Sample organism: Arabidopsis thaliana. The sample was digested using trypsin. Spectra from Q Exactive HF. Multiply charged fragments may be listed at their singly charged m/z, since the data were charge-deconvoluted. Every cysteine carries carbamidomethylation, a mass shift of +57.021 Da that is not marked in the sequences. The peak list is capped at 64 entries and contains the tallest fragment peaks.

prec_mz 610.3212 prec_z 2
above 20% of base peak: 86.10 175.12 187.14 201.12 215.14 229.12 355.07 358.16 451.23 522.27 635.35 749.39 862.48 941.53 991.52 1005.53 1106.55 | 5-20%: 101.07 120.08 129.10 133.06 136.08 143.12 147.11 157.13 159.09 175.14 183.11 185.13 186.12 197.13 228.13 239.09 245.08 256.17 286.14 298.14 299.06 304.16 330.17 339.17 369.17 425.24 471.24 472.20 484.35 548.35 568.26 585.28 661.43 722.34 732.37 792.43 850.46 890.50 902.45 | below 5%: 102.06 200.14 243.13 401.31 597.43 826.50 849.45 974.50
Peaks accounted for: 86.10 Imm-L/I, 102.06 Imm-E, 120.08 Imm-F, 157.13 int(IA-CO), 175.12 y1, 185.13 int(IA), 200.14 int(LN-CO), 201.12 a2, 215.14 int(EL-CO), 228.13 int(LN), 229.12 b2, 243.13 int(EL), 245.08 int(DE), 304.16 y2, 330.17 a3, 358.16 b3, 451.23 y3, 471.24 b4, 472.20 int(DELN), 522.27 y4, 568.26 b5-NH3, 585.28 b5, 635.35 y5, 732.37 y6-NH3, 749.39 y6, 862.48 y7, 974.50 y8-NH3, 991.52 y8, 1106.55 y9
Peptide call: IDELNIAFER
Probability: 0.99
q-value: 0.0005; Residues whose order the peaks leave open: none